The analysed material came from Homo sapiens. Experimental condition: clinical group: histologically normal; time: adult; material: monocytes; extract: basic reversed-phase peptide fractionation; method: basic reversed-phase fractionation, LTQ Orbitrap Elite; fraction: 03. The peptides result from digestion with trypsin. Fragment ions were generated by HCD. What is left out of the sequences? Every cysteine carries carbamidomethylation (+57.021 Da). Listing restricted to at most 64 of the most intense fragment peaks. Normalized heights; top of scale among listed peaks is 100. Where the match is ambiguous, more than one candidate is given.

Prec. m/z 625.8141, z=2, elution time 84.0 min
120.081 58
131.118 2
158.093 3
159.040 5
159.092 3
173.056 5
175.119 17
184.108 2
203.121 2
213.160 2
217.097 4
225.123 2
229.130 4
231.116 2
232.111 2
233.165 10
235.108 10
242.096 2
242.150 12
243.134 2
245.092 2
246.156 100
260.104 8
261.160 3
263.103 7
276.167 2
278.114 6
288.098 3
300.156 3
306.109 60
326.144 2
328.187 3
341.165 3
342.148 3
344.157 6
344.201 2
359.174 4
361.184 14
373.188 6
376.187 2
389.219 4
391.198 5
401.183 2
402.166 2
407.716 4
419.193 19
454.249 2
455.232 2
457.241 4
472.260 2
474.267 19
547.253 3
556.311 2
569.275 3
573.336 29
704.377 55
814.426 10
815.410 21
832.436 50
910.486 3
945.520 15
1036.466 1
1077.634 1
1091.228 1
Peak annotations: y1 +R 175.119, y2 +A 246.156, y3 +D 361.184, y4 +L 474.267, y5 +V 573.336, y6 +M 704.377, y7 +Q 832.436, y8 +L 945.520, b1 +[+43.0058]-D 159.040, b2 +F 306.109, b3 +L 419.193, b4 +Q 547.253, y1-NH3 158.093, y2-NH3 229.130, y3-NH3 344.157, y4-NH3 457.241, y5-NH3 556.311, y7-H2O 814.426, y7-NH3 815.410, y7-H2O^2 407.716, b2-H2O 288.098, b3-H2O 401.183, a2 278.114, a3 391.198, int(MV-CO) 203.121, int(VL) 213.160, int(MV) 231.116, int(QM-CO) 232.111, int(FL-CO) 233.165, int(LQ) 242.150, int(QM) 260.104, int(FL) 261.160, int(LDA) 300.156, int(VLD) 328.187, int(MVL) 344.201, int(QMV) 359.174, int(LQM) 373.188, int(FLQ) 389.219, int(LQMV) 472.260, immonium F 120.081
Sequences that fit:
* [+43.0058]-DFLQMVLDAR, probability 99%
Theoretical neutral mass: 1249.6125 Da
Share of listed intensity explained: 89%
Cleavages seen: 9 of 9
From protein: Thromboxane-A synthase (TBXAS1, P24557)